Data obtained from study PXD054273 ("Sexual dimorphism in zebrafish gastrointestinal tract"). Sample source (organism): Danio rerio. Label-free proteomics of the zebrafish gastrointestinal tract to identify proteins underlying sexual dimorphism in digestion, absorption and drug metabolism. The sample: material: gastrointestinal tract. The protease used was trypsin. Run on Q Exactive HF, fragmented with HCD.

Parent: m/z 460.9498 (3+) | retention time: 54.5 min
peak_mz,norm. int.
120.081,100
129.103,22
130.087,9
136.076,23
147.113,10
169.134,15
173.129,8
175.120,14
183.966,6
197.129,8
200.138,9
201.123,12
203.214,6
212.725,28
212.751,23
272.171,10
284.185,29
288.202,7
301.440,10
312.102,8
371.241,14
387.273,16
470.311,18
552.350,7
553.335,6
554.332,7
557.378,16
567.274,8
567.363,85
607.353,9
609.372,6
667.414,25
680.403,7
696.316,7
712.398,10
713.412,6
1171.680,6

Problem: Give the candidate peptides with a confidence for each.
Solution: NLKPTIFPVVPR, 0.99

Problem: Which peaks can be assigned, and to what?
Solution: 120.081: imm F | 169.134: internal PV-CO | 175.120: y1+ | 197.129: internal PV | 200.138: a2+ | 272.171: y2+ | 284.185: y5++ | 371.241: y3+ | 470.311: y4+ | 554.332: b5+ | 567.363: y5+ | 667.414: b6+

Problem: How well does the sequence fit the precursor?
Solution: The computed m/z is 460.9502; the error is therefore -1.0 ppm.

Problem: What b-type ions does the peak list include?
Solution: b5 and b6.